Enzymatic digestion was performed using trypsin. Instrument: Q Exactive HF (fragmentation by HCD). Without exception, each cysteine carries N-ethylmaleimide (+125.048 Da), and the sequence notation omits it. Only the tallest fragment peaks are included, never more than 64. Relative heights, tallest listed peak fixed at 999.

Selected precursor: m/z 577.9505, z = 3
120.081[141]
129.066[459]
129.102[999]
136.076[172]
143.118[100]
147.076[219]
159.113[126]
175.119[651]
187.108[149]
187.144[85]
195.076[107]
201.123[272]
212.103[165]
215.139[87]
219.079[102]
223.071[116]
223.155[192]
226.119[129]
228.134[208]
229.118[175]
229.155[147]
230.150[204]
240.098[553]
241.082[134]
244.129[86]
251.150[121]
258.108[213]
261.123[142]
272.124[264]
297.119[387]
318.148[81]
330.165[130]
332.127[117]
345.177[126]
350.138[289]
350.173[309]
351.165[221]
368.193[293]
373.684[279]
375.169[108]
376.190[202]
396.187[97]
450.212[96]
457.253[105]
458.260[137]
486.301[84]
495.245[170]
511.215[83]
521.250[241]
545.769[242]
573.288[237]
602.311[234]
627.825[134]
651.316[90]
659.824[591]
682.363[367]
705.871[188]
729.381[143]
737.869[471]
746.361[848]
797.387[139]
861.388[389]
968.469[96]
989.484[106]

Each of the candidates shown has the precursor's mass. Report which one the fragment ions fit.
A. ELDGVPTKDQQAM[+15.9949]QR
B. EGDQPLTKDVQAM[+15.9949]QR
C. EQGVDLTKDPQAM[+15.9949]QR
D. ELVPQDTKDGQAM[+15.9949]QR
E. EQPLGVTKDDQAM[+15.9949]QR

C fits best. b and y ions with a match: 3 for A, 3 for B, 13 for C, 3 for D and 5 for E.

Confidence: 0.99
Peak assignments: 746.361 y_6; 175.119 y_1; 659.824 y_11^2; 240.098 b_2-18; 737.869 y_13^2; 861.388 y_7; 297.119 b_3-18; 682.363 y_6-64; 373.684 y_6^2; 201.123 internal DL-28; 272.124 internal GVD; 545.769 y_9^2; 521.250 y_4; 602.311 y_10^2; 258.108 b_2; 230.150 internal TK; 705.871 y_13-64^2; 229.118 internal DL; 495.245 y_8^2; 797.387 y_7-64; 458.260 internal DLTK; 241.082 b_2-17; 627.825 y_11-64^2; 330.165 internal DLT; 226.119 internal PQ; 345.177 internal TKD; 989.484 y_8; 457.253 y_4-64; 219.079 internal AM[+15.9949]; 396.187 b_4-18; 450.212 y_3; 968.469 b_9-18; 651.316 y_11-17^2; 215.139 internal LT; 244.129 internal KD; 187.144 internal LT-28; 511.215 b_5-18